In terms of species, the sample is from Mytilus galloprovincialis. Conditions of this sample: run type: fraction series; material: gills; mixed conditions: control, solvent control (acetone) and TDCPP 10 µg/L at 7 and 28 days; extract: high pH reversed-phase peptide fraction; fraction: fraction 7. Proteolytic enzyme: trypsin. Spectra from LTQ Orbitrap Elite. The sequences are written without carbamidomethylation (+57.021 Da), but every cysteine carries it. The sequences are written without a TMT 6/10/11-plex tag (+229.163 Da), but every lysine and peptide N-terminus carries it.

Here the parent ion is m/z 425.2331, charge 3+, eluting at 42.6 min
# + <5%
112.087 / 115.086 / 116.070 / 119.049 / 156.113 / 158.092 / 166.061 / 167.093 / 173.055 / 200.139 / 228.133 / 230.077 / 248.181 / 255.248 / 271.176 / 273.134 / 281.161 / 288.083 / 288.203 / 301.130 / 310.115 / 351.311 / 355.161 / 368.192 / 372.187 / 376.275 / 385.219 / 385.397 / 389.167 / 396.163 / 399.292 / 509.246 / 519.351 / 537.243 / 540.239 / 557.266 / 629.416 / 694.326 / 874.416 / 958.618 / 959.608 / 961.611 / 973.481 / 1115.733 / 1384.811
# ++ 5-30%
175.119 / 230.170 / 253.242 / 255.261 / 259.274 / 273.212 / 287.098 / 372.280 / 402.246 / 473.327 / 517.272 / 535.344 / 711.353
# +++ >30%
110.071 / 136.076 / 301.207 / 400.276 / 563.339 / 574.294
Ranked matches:
1. AVYHGDNLR (high)
Molecular formula: C53[13C]4H89N16[15N]O16; Matched intensity: 81%; Cleavages seen: 8 of 8; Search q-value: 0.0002; Order not shown by the fragments: none
Fragment assignments:
110.071 imm. H
112.087 imm. R-NH3
136.076 imm. Y
158.092 y1-NH3
173.055 GD internal
175.119 y1
200.139 NL-CO internal
228.133 NL internal
230.077 DN internal
230.170 tag ion
271.176 y2-NH3
273.134 YH-CO internal
273.212 a1
287.098 GDN internal
288.203 y2
301.130 YH internal
301.207 b1
310.115 HGD internal
372.280 a2
385.219 y3-NH3
400.276 b2
402.246 y3
517.272 y4
535.344 a3
557.266 y5-NH3
563.339 b3
574.294 y5
694.326 y6-NH3
711.353 y6
874.416 y7
973.481 y8